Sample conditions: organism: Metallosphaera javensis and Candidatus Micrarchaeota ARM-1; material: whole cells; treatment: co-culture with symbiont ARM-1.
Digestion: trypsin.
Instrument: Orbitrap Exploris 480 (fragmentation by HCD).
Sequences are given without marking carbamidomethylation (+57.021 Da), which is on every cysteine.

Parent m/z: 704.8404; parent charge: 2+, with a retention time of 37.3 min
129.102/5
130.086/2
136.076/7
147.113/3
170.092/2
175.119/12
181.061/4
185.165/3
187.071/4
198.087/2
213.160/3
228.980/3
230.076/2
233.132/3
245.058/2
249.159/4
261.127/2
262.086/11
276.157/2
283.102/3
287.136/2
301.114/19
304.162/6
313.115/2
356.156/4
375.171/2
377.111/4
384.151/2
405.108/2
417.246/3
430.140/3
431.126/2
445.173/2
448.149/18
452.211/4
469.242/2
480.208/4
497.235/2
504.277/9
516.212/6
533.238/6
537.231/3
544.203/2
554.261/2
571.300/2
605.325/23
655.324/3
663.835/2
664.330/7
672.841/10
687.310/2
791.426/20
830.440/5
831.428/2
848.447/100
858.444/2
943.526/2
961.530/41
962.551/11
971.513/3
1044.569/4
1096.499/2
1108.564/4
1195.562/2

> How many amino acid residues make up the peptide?
Length: 13 residues.

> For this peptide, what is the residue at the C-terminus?
Arginine, R.

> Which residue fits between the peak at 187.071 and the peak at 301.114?
The residue mass of asparagine (N) is 114.043, which matches the gap of 114.043.

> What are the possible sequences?
ADNM(ox)IGSVTSIER, 99%

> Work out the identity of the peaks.
175.119 = y1, 187.071 = b2, 230.076 = internal DN, 233.132 = internal M(ox)I-CO, 261.127 = internal M(ox)I, 262.086 = internal NM(ox), 283.102 = b3-H2O, 287.136 = y2-NH3, 301.114 = b3, 304.162 = y2, 375.171 = internal NM(ox)I, 377.111 = internal DNM(ox), 384.151 = b4-CH4SO, 417.246 = y3, 430.140 = b4-H2O, 431.126 = b4-NH3, 448.149 = b4, 497.235 = b5-CH4SO, 504.277 = y4, 544.203 = b5-NH3, 554.261 = b6-CH4SO, 605.325 = y5, 672.841 = prec-CH4SO^2+, 791.426 = y7, 830.440 = y8-H2O, 831.428 = y8-NH3, 848.447 = y8, 943.526 = y9-H2O, 961.530 = y9, 1044.569 = y10-CH4SO, 1108.564 = y10